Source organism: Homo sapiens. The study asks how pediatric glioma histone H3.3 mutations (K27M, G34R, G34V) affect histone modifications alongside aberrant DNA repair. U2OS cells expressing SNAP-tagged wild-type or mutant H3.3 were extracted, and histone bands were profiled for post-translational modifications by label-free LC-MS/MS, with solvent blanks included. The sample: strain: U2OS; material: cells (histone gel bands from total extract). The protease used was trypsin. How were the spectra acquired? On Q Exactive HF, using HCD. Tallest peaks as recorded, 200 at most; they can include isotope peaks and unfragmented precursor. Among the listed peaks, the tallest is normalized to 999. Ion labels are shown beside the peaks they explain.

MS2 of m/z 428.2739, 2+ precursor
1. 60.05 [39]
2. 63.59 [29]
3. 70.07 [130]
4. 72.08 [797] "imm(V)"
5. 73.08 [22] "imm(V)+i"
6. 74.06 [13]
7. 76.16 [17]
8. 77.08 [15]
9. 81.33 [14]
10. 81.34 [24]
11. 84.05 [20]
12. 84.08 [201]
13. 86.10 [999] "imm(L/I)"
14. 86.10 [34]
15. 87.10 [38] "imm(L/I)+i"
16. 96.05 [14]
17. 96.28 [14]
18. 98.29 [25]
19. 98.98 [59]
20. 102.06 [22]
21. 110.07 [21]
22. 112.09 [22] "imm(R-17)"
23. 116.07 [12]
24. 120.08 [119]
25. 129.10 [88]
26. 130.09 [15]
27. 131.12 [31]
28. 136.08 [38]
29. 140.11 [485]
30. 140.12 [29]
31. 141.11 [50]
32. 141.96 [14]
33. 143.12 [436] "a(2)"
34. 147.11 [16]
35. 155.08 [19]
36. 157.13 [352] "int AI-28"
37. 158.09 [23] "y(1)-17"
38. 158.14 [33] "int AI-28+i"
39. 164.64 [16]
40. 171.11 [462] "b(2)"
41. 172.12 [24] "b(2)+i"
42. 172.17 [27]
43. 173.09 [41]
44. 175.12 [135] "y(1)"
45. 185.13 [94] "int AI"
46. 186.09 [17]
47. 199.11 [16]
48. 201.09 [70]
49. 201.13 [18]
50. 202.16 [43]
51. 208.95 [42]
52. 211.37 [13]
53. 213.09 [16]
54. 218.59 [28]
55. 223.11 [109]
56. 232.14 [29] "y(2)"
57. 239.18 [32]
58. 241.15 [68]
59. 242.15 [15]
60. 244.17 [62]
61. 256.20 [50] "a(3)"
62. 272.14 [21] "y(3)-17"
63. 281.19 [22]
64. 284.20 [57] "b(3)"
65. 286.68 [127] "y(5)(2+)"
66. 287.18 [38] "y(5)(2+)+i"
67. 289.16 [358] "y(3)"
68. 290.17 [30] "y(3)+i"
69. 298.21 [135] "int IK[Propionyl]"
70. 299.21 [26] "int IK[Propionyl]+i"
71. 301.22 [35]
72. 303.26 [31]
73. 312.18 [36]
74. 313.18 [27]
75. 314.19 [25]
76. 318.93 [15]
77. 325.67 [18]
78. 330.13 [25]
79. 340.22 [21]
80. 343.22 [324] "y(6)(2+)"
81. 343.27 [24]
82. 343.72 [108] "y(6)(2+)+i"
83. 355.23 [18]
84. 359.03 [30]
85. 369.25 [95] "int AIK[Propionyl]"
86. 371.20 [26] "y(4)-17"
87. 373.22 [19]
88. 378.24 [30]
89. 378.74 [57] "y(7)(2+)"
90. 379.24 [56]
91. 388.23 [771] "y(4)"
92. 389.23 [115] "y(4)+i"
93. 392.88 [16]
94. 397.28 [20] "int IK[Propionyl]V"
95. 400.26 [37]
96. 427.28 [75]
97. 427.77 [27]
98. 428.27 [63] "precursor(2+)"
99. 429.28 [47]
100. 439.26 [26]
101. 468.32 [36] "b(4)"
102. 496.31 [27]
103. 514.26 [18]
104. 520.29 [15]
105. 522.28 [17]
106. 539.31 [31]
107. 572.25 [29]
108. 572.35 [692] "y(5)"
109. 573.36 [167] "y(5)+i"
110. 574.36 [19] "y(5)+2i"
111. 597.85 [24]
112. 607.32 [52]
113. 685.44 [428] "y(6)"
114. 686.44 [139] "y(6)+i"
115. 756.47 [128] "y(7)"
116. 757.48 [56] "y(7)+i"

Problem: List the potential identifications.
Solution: VAIK[Propionyl]VGGR, probability 0.90

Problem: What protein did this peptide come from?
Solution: Fascin (FSCN1, Q16658), residues 461 to 468.

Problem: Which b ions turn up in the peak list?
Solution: b2, b3 and b4.

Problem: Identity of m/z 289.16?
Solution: For m/z 289.16, the assignment is y(3): the last 3 residues (GGR), charge 1+.

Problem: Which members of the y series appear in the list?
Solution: y1, y2, y3, y4, y5, y6 and y7.